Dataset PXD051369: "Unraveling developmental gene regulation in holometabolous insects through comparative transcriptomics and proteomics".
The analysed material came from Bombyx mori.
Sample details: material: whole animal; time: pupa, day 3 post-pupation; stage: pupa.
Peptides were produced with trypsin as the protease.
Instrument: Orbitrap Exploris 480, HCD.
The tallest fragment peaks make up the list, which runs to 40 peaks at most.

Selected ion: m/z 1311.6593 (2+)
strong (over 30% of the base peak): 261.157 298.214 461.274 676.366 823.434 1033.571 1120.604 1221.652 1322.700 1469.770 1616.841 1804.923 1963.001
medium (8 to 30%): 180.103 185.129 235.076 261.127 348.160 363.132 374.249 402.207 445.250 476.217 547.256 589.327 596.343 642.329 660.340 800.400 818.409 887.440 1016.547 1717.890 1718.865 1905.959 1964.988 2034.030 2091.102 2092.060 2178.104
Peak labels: y_2 261.157, y_4 461.274, y_5 589.327, y_6 676.366, y_7 823.434, y_9 1033.571, y_10 1120.604, y_11 1221.652, y_12 1322.700, y_13 1469.770, y_14 1616.841, y_15 1717.890, y_16 1804.923, y_17 1905.959, y_18 1963.001, y_19 2034.030, b_2 185.129, b_3 298.214, b_4 445.250, b_7 660.340, b_9 818.409, y_9-NH3 1016.547, b_7-CH4SO 596.343, b_7-H2O 642.329, b_9-H2O 800.400, b_10-H2O 887.440, int. M[Oxidation]S 235.076, int. LM[Oxidation] 261.127, int. LM[Oxidation]S 348.160, int. M[Oxidation]SGA 363.132
What it could be:
#1 AILM[Oxidation]SGAGTSTFFTTSPIFSQSINK (prob. 0.99)
Elemental formula: C117H184N28O38S | Theoretical neutral mass: 2621.3047 Da | Mass error: -0.3 ppm | Backbone bonds with an ion: 19 of 24 | Source protein: Carboxylic ester hydrolase (JHE, Q8WSJ5) | Residues: 250-274